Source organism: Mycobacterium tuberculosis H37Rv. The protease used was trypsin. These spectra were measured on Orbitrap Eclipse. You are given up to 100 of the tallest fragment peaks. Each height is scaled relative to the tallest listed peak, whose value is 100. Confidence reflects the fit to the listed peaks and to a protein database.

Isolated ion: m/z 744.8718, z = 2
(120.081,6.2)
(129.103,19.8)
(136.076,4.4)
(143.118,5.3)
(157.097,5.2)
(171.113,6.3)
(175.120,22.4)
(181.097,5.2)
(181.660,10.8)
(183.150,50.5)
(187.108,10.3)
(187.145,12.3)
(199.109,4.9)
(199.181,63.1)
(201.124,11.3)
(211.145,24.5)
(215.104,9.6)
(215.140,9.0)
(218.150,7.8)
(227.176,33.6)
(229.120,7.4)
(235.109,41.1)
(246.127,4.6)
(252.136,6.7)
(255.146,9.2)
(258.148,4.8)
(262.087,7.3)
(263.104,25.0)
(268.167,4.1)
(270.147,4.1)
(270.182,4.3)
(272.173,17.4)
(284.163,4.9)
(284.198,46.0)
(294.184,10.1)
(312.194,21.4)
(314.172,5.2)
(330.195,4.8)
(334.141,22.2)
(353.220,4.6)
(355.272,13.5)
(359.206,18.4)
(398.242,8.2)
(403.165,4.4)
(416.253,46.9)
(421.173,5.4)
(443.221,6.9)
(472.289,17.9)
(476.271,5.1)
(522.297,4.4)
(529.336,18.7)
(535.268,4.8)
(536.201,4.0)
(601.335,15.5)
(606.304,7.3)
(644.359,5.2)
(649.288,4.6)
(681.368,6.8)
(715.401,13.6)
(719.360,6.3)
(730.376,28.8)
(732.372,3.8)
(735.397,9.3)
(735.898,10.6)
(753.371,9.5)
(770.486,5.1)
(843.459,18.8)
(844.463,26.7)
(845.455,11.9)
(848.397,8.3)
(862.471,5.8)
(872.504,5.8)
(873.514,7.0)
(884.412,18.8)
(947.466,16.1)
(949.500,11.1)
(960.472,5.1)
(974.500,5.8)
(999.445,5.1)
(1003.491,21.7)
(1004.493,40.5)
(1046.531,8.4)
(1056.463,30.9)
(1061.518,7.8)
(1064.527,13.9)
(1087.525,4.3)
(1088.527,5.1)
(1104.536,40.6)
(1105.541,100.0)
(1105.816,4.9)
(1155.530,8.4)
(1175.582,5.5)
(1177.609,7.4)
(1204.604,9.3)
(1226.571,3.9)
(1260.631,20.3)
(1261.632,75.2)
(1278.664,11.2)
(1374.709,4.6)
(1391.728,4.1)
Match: DVVEVVEQDVMAR - 90%
PTMs: none; Explained intensity: 8%; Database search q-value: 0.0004; Taxon: Mycobacterium tuberculosis; Residues the ladder does not order: D1-V2, Q8-D9, V10-A12
Annotated peaks:
  175.120 y1
  187.108 a2
  215.104 b2
  314.172 b3
  443.221 b4
  476.271 y4
  719.360 y6
  848.397 y7
  947.466 y8
  1046.531 y9
  1175.582 y10
  1226.571 b11-NH3
Likely interfering peptide: LLGVTC(+57.02)LEELSPR (2+), giving b2 227.176, y2 272.173, b3 284.198, y3 359.206, y4 472.289, y5 601.335, y6 730.376, y7 843.459, y8 1003.491, y9 1104.536, y11 1260.631